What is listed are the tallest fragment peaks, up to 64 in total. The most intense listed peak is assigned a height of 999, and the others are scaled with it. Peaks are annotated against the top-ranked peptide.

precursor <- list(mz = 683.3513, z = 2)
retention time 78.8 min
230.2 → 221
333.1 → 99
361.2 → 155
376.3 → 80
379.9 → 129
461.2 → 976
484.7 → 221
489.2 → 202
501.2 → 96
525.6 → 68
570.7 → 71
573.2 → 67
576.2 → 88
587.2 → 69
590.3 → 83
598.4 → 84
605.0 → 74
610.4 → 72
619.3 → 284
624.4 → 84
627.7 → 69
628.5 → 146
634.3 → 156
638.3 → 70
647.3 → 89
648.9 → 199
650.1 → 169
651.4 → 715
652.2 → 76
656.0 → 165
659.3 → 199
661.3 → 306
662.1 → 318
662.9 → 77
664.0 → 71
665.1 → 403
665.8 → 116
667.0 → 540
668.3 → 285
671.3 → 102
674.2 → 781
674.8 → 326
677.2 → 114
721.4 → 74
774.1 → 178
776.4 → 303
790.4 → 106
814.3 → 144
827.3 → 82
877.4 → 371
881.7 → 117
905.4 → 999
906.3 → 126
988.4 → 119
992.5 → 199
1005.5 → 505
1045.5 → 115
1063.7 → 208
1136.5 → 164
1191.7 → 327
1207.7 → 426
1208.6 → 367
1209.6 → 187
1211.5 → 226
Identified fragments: y4 (461.2), y5 (590.3), y7 (790.4), y8 (877.4), y9 (1005.5), b1 (361.2), b2 (489.2), b3 (576.2), b4 (677.2), b5 (776.4), b6 (905.4), b7 (992.5), b8 (1063.7), b9 (1191.7), y5-17 (573.2), b4-18 (659.3), b8-18 (1045.5), a1 (333.1), precursor-18^2 (674.2), b6 13C (906.3)
Proposed sequence: (tmt)-MQSTVESAQR
Assignment confidence: 0.99
Elemental formula: C52[13C]4H97N16[15N]O20S; Calculated mass: 1364.6921 Da; Precursor error: -3.0 ppm; Intensity explained: 43%; Backbone bonds with an ion: 9 of 9; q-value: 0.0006; Source protein: C-1-tetrahydrofolate synthase, cytoplasmic (Mthfd1, P27653); Protein positions: 284-293; Observed mass: 1364.688 Da; Termini: one end was not made by the enzyme; Residues whose order the peaks leave open: none

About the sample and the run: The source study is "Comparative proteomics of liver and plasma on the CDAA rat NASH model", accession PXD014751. The biological source of the sample is Rattus norvegicus. Recorded for this sample: strain: Han Wistar (RjHan:WI); time: 12 weeks on diet; diet: CDAA and CSAA animals mixed in one TMT plex. The digesting enzyme was trypsin. The instrument in this experiment was Orbitrap Fusion Lumos; ions were fragmented by CID. Fragment tolerance: 0.5 m/z.